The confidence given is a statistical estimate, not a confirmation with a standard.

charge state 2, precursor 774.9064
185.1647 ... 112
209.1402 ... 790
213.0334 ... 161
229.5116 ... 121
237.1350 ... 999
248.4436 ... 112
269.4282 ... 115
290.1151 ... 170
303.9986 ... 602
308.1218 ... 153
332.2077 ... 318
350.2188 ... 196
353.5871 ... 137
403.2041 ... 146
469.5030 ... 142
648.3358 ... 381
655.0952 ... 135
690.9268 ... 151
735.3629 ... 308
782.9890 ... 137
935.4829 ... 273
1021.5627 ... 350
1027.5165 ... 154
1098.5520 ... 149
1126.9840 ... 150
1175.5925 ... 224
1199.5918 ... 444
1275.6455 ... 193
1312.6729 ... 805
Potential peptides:
- HVITYSISPFEQK, probability 0.99
Explained intensity: 57% | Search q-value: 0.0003 | Protein: Cytochrome b-c1 complex subunit 8 (uqcrq, F1QEJ5) | Protein's organism: Danio rerio | Precursor neutral mass: 1547.798 Da
What each peak is:
185.1647 ... 112 "?"
209.1402 ... 790 "a2"
213.0334 ... 161 "?"
229.5116 ... 121 "?"
237.1350 ... 999 "b2"
248.4436 ... 112 "?"
269.4282 ... 115 "?"
290.1151 ... 170 "?"
303.9986 ... 602 "?"
308.1218 ... 153 "?"
332.2077 ... 318 "b3-H2O"
350.2188 ... 196 "b3"
353.5871 ... 137 "?"
403.2041 ... 146 "?"
469.5030 ... 142 "?"
648.3358 ... 381 "y5"
655.0952 ... 135 "?"
690.9268 ... 151 "?"
735.3629 ... 308 "y6"
782.9890 ... 137 "?"
935.4829 ... 273 "y8"
1021.5627 ... 350 "?"
1027.5165 ... 154 "?"
1098.5520 ... 149 "y9"
1126.9840 ... 150 "?"
1175.5925 ... 224 "?"
1199.5918 ... 444 "y10"
1275.6455 ... 193 "?"
1312.6729 ... 805 "y11"

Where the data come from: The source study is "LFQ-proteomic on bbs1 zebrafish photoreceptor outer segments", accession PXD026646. Source organism: Danio rerio. Study of the role of Bbs1/BBSome in zebrafish photoreceptor outer segment protein composition. Outer segments were mechanically isolated and sucrose-gradient enriched from adult (5 month) zygotic bbs1 mutants and wild-type sibling controls (4 pooled samples each) and analysed by label-free quantitative proteomics. Recorded for this sample: material: photoreceptor outer segments (retina); genotype: wild type sibling; time: adult, 5 months; extract: sucrose gradient enriched outer segments. Cleaved with trypsin. The mass spectrometer used was Q Exactive HF, with HCD as the fragmentation method.